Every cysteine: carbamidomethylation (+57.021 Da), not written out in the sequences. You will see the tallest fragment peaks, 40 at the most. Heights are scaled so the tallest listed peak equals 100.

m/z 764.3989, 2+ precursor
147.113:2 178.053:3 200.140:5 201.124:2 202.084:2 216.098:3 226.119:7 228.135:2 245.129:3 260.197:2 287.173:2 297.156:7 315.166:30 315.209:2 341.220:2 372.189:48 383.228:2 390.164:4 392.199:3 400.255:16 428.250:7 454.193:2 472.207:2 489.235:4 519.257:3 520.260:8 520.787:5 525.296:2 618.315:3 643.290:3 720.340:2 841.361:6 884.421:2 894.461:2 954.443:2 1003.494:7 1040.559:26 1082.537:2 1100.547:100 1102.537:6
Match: LSNIPPSVSEEDLK - 99%
Modifications: none; Elemental formula: C66H110N16O25; Calculated mass: 1526.7828 Da; Bond coverage: 7 of 13; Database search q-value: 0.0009; Organism: Homo sapiens; Observed mass: 1526.783 Da; Order not shown by the fragments: L1-S2, P6-V8, S9-D12
Annotated peaks:
* 147.113 = y1+
* 200.140 = internal NI-CO
* 201.124 = b2+
* 202.084 = internal SN
* 228.135 = internal NI
* 260.197 = y2+
* 287.173 = a3+
* 297.156 = b3-H2O+
* 315.166 = b3+
* 400.255 = a4+
* 428.250 = b4+
* 720.340 = y6+
* 1003.494 = y9+
* 1082.537 = y10-H2O+
* 1100.547 = y10+

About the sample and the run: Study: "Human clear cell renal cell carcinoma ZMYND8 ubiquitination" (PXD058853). Sample: Homo sapiens. Protease used: trypsin. The measurements were made on LTQ Orbitrap Elite. Charge deconvolution was applied to those fragments whose charge was readable.